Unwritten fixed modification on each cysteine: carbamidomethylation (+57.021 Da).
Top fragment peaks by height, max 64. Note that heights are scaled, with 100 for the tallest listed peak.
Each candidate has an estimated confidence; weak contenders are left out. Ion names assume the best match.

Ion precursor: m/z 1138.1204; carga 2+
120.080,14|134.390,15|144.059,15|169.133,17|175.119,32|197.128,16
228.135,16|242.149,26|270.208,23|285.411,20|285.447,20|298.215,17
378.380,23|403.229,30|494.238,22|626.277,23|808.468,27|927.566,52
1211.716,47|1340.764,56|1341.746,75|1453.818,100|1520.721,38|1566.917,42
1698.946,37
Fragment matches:
F immonium: 120.08
y1: 175.12
QL internal: 242.15
y3: 403.23
y8: 927.57
y10: 1211.72
y11: 1340.76
y12: 1453.82
y13: 1566.92
Proposed sequence: GTSFGASTLLENK[Acetyl]LAQLVIDR
Probability correct: 40%

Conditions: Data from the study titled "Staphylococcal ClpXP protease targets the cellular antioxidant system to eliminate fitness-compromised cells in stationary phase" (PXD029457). organism=Staphylococcus aureus. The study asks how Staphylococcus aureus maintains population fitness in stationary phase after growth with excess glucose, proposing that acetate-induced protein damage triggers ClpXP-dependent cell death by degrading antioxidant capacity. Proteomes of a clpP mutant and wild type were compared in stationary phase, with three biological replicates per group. Enzymatic digestion was performed using trypsin. The data come from Orbitrap Fusion Lumos.